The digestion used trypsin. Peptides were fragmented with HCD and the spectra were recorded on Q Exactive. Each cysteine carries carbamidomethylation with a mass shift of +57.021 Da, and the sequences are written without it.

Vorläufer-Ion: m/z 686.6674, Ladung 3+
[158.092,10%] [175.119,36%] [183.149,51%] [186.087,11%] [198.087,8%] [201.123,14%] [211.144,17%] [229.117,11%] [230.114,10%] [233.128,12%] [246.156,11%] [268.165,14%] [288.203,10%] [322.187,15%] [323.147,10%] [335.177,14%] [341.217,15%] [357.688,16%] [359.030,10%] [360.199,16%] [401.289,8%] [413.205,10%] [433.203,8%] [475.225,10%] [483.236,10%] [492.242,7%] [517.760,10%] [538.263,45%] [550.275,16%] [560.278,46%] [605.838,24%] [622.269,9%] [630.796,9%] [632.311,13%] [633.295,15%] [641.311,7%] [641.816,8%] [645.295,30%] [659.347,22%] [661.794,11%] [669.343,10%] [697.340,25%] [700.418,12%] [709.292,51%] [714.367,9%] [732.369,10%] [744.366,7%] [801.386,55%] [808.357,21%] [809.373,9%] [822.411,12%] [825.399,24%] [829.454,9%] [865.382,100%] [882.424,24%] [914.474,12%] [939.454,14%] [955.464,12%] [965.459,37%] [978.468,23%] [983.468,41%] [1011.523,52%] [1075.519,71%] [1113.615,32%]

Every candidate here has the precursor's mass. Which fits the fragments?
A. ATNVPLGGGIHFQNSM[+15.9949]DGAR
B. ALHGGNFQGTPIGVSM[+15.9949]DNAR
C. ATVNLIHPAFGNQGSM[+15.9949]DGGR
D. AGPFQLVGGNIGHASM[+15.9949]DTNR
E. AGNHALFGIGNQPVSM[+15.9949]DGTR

Answer: B
Compare the matched b and y ions: 2 for A, 18 for B, 1 for C, 2 for D and 3 for E.

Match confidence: very high
Fragment annotation: 158.092 -> y1-NH3; 175.119 -> y1; 183.149 -> int PI-CO; 186.087 -> int QG; 211.144 -> int PI; 246.156 -> y2; 268.165 -> int PIG; 322.187 -> b3; 360.199 -> y3; 413.205 -> b8²⁺; 475.225 -> y4; 483.236 -> b10-H2O²⁺; 492.242 -> b10²⁺; 538.263 -> y10²⁺; 550.275 -> b6; 645.295 -> y6-CH4SO; 669.343 -> a7; 697.340 -> b7; 709.292 -> y6; 744.366 -> y7-CH4SO; 801.386 -> y8-CH4SO; 808.357 -> y7; 825.399 -> b8; 865.382 -> y8; 882.424 -> b9; 914.474 -> y9-CH4SO; 965.459 -> b10-H2O; 978.468 -> y9; 983.468 -> b10; 1011.523 -> y10-CH4SO; 1075.519 -> y10